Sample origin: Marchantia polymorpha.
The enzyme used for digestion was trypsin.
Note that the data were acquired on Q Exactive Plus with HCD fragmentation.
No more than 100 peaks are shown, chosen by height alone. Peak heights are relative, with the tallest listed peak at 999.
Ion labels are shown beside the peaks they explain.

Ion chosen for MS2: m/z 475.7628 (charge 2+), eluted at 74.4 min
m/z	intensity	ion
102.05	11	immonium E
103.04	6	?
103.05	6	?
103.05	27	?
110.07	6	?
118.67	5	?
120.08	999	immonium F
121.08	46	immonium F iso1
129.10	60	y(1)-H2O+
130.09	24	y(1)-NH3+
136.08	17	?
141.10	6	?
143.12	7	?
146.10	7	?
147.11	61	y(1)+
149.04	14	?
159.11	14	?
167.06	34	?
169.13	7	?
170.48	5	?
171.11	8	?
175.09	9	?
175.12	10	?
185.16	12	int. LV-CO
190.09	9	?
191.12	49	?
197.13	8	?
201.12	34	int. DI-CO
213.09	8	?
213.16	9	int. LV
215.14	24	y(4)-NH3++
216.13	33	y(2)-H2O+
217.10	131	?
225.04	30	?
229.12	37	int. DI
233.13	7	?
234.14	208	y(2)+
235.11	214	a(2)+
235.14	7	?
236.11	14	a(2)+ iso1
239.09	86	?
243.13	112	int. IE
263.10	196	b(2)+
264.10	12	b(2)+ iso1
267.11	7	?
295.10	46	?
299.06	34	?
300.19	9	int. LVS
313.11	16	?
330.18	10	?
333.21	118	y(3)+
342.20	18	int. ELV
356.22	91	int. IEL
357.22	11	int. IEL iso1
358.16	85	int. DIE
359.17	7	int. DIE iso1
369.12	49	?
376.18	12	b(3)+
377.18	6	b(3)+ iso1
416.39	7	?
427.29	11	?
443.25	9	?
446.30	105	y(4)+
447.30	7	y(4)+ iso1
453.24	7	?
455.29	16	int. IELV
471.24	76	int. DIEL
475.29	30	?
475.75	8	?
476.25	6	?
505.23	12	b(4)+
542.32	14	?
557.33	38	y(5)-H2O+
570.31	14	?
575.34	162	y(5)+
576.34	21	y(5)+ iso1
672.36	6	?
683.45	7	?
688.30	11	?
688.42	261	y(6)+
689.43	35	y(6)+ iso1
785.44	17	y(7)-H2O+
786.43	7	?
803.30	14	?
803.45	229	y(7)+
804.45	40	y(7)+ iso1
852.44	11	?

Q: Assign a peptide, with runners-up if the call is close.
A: FDIELVSK [99%]

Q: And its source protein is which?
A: Carboxymethylenebutenolidase homolog (AXG93_1712s1090, A0A176W084), residues 255 to 262.